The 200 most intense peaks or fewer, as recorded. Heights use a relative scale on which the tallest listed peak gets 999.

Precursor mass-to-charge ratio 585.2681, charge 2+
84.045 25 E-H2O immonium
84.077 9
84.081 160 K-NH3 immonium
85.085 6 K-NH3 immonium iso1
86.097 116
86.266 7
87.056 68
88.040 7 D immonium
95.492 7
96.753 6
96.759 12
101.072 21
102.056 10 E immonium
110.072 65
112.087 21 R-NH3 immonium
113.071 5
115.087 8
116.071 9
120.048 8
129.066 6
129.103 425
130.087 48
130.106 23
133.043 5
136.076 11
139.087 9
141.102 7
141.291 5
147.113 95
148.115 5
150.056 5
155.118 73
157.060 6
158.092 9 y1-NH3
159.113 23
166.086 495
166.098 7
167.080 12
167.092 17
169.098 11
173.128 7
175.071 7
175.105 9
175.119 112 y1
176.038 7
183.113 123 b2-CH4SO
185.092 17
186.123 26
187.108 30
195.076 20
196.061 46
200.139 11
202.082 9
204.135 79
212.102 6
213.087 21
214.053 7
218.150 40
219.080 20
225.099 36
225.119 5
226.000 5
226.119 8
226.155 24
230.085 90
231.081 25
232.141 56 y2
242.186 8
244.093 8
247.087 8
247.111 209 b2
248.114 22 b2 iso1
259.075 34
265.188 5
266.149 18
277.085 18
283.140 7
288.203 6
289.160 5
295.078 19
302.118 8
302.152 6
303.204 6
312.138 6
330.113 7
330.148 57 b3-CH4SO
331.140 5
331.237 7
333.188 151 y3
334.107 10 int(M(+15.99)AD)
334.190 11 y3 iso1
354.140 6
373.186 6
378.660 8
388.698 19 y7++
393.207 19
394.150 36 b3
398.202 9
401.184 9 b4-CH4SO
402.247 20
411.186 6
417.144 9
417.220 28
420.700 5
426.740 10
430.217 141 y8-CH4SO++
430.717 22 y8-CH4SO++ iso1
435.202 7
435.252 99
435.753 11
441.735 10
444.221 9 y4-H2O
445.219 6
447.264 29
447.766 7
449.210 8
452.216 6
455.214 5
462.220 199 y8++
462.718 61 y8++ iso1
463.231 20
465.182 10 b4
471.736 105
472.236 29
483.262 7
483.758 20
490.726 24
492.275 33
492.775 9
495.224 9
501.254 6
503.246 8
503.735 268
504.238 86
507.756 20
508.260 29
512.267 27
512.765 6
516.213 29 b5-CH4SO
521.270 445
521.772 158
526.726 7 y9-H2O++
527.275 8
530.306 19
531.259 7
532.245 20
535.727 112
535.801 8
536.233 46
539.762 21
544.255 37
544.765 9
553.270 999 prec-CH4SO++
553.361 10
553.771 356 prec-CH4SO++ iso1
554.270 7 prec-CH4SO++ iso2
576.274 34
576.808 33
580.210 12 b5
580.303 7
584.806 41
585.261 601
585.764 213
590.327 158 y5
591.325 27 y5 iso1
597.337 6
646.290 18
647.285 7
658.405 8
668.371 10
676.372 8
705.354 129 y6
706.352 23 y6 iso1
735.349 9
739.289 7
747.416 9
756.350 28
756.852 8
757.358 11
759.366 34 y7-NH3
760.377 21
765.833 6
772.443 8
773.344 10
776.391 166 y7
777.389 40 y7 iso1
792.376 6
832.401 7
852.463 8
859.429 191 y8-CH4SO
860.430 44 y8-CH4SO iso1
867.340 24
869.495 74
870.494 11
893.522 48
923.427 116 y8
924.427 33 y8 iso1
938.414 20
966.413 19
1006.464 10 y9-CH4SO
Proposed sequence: VM(+15.99)M(+15.99)ADKETGR
Confidence: confident
Modified residues: oxidation on M2 and oxidation on M3; Molecular formula: C45H80N14O18S2; Monoisotopic mass: 1168.5216 Da; Backbone bonds with an ion: 7 of 9; Observed mass: 1168.522 Da

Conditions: The biological material was derived from Trichoplax sp. H2. Sample details: material: whole animals. The sample was digested using trypsin. The spectra come from Q Exactive, and fragmentation was by HCD.